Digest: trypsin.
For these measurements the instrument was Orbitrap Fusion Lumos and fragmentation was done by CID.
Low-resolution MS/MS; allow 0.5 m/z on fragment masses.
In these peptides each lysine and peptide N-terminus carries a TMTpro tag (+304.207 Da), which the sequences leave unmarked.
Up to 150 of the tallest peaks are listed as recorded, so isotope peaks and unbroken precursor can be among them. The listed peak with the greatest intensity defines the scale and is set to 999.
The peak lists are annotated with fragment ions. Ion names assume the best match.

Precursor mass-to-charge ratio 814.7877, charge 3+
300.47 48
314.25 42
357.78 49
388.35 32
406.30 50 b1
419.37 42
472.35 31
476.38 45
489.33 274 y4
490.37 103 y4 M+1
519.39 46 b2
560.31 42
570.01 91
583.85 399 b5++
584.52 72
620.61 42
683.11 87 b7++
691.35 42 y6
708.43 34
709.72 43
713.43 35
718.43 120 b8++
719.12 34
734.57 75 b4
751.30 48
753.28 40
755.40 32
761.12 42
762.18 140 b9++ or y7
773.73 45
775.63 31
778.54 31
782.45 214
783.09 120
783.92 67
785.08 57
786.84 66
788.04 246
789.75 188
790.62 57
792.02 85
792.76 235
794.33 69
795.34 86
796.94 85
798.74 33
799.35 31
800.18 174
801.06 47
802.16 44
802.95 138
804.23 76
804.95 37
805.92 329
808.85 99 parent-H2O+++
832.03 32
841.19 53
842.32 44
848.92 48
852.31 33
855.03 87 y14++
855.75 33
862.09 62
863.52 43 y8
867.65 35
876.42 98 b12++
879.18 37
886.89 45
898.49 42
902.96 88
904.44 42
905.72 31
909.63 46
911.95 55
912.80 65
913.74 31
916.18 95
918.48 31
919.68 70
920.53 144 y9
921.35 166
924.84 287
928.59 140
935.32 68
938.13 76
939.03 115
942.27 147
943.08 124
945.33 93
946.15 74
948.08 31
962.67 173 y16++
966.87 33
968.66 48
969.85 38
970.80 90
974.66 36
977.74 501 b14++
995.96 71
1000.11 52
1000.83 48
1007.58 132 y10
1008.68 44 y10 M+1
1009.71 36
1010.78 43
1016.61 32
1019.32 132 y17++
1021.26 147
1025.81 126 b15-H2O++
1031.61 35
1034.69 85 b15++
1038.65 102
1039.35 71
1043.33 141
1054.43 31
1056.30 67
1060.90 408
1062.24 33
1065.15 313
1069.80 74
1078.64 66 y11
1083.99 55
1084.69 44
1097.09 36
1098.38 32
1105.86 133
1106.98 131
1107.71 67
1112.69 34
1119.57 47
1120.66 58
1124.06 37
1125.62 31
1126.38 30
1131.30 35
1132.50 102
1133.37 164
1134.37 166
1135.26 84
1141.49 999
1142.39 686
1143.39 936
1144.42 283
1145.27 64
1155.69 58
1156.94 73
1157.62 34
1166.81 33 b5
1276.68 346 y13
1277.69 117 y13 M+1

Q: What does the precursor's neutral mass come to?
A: 2441.341 Da [(m/z − 1.00728) × 3].

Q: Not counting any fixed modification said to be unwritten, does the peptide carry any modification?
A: None.

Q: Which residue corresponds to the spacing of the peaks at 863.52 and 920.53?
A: The interval measures 57.01 and matches glycine (G), residue mass 57.02.

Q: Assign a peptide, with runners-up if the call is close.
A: TITNKPTASGTASDNVTR
Confidence: 99%